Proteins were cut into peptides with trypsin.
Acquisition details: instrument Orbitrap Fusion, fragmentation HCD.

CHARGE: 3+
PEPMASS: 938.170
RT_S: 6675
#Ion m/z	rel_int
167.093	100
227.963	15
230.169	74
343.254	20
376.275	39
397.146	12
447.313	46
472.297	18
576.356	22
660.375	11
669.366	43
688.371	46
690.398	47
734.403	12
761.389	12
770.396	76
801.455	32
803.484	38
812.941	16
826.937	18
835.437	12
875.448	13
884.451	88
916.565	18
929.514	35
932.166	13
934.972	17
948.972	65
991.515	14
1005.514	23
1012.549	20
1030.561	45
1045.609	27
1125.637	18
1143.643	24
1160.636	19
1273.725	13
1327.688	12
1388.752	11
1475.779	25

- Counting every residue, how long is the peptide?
  Residues: 20.

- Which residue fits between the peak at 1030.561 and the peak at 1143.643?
  Taking the difference yields 113.082, in agreement with leucine or isoleucine (L/I), residue mass 113.084.

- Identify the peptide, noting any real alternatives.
  1) [TMT6plex]-LESELQTLH[Carbamidomethyl]SDLDELLNEAK[TMT6plex]: high

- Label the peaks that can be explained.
  230.17 intact tag, 343.25 b1, 376.28 y1, 397.15 int H[Carbamidomethyl]SD, 447.31 y2, 472.30 b2, 576.36 y3, 660.38 a4, 669.37 b9++, 688.37 b4, 690.40 y4, 761.39 b11-H2O++, 770.40 b11++, 801.46 b5, 803.48 y5, 826.94 b12++, 835.44 y12++, 875.45 b13-H2O++, 884.45 b13++, 916.57 y6, 929.51 b6, 932.17 p-H2O+++, 948.97 b14++, 1005.51 b15++, 1012.55 b7-H2O, 1030.56 b7, 1045.61 y7, 1125.64 b8-H2O, 1143.64 b8, 1160.64 y8, 1273.73 y9, 1388.75 y10, 1475.78 y11

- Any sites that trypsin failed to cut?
  None were missed.